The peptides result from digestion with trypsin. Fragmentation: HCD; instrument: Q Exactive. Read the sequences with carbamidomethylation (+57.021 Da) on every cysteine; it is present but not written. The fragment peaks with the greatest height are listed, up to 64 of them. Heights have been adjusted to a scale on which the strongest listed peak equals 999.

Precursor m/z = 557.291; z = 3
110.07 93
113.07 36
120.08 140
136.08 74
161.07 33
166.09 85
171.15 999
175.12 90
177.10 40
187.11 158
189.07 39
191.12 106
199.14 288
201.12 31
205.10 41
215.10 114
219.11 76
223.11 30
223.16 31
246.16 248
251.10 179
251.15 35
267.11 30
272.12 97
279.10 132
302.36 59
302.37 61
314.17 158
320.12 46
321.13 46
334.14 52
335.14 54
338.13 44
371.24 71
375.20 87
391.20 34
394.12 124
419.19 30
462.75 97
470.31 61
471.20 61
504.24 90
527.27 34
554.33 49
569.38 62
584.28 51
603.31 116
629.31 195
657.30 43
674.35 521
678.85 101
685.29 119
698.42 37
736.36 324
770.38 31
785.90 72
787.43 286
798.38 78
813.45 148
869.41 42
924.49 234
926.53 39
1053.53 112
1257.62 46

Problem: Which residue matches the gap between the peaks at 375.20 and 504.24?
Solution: Gap: 129.04 | Match: glutamate (E) | Residue mass: 129.04

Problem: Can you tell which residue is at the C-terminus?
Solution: Arginine (R).

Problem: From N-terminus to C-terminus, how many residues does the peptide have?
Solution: It contains 15 residues.

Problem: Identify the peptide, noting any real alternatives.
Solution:
- VVDVGFEHIAVEEAR	secure, 99%

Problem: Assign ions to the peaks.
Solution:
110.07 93 immonium H
113.07 36 ?
120.08 140 immonium F
136.08 74 ?
161.07 33 ?
166.09 85 ?
171.15 999 a2
175.12 90 y1
177.10 40 internal-GF-CO
187.11 158 internal-VD-CO
189.07 39 ?
191.12 106 ?
199.14 288 b2
201.12 31 ?
205.10 41 internal-GF
215.10 114 internal-VD
219.11 76 ?
223.11 30 ?
223.16 31 internal-HI-CO
246.16 248 y2
251.10 179 ?
251.15 35 internal-HI
267.11 30 internal-EH
272.12 97 internal-DVG
279.10 132 ?
302.36 59 ?
302.37 61 ?
314.17 158 b3
320.12 46 ?
321.13 46 ?
334.14 52 internal-GFE
335.14 54 ?
338.13 44 ?
371.24 71 ?
375.20 87 y3
391.20 34 ?
394.12 124 ?
419.19 30 internal-DVGF
462.75 97 y8++
470.31 61 ?
471.20 61 internal-GFEH
504.24 90 y4
527.27 34 y9++
554.33 49 ?
569.38 62 ?
584.28 51 ?
603.31 116 y5
629.31 195 y11++
657.30 43 ?
674.35 521 y6
678.85 101 y12++
685.29 119 ?
698.42 37 ?
736.36 324 y13++
770.38 31 ?
785.90 72 y14++
787.43 286 y7
798.38 78 ?
813.45 148 ?
869.41 42 ?
924.49 234 y8
926.53 39 ?
1053.53 112 y9
1257.62 46 y11

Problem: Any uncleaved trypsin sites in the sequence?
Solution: The peptide contains none.